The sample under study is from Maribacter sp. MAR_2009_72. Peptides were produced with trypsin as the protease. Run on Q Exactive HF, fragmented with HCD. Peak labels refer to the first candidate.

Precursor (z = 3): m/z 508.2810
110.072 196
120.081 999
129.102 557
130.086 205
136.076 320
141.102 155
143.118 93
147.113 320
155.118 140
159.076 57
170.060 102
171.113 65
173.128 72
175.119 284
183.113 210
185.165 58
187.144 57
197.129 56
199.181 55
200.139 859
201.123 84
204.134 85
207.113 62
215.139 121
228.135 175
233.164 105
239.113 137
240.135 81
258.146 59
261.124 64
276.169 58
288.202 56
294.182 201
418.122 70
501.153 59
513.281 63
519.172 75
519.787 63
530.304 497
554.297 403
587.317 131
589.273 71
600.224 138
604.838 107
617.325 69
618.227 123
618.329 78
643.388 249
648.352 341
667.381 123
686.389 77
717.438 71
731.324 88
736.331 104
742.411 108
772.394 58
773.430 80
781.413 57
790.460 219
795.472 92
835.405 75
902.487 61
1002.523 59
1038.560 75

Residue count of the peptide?
It has 13 residues.

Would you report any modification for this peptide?
No modifications to list.

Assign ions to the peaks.
imm. F (120.081), a2 (200.139), y1-H2O (129.102), y4 (554.297), y11++ (648.352), imm. Y (136.076), y1 (147.113), int(IS-H2O) (183.113), y1-NH3 (130.086), y2 (294.182), b2 (228.135), y5 (667.381), y10++ (604.838), int(GL-CO) (143.118), y6 (795.472), int(IS) (201.123), int(EK-H2O) (240.135), y8 (1038.560), int(IS-CO) (173.128), int(GL) (171.113), int(PY) (261.124), y8++ (519.787), int(EK) (258.146), y2-H2O (276.169)

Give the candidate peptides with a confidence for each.
NISGLNEKLPYFK (99%)

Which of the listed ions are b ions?
b2.

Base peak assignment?
The signal at m/z 120.081 is annotated imm. F: the immonium ion of phenylalanine.